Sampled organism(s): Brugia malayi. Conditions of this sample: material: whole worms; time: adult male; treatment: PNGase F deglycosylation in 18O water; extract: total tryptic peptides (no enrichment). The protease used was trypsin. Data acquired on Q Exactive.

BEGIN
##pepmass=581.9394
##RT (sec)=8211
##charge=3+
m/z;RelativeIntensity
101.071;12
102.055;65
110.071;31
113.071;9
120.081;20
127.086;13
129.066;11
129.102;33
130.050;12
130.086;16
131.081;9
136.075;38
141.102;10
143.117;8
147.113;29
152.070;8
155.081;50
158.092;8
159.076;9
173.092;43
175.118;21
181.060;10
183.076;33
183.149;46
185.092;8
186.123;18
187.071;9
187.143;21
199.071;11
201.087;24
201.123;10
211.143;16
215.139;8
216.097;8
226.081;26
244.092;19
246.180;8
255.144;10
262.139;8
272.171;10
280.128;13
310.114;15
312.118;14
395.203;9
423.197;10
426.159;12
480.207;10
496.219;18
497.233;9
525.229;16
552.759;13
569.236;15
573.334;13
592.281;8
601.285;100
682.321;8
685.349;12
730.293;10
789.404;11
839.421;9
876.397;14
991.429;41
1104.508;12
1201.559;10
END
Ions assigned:
  147.113 y1+
  262.139 y2+
  569.236 y4+
  682.321 y5+
  876.397 y7+
  991.429 y8+
  496.219 y8++
  1104.508 y9+
  552.759 y9++
  1201.559 y10+
  601.285 y10++
  201.087 b2+
  129.102 y1-H2O+
  130.086 y1-NH3+
  592.281 y10-H2O++
  183.076 b2-H2O+
  312.118 b3-H2O+
  426.159 b4-H2O+
  525.229 b5-H2O+
  102.055 a1+
  173.092 a2+
  183.149 internal PL-CO
  211.143 internal PL
  216.097 internal EN-CO
  226.081 internal EN-H2O
  244.092 internal EN
  310.114 internal N(deam)GH
  423.197 internal LN(deam)GH
  110.071 Imm-H
  120.081 Imm-F
Sequence: EAENVPLN(deam)GHLC(cam)FDK (confidence 99%)
PTMs: deamidation on N8 and carbamidomethylation on C12
Calculated mass: 1742.7934 Da
Share of listed intensity explained: 62%
Source protein: Bm8157, isoform d (Bm8157, A0A1P6CDW2)
Position in protein: 236-250
Measured neutral mass: 1742.796 Da
Order taken from the database: E1-A2, E3-V5, G9-H10, C12-F13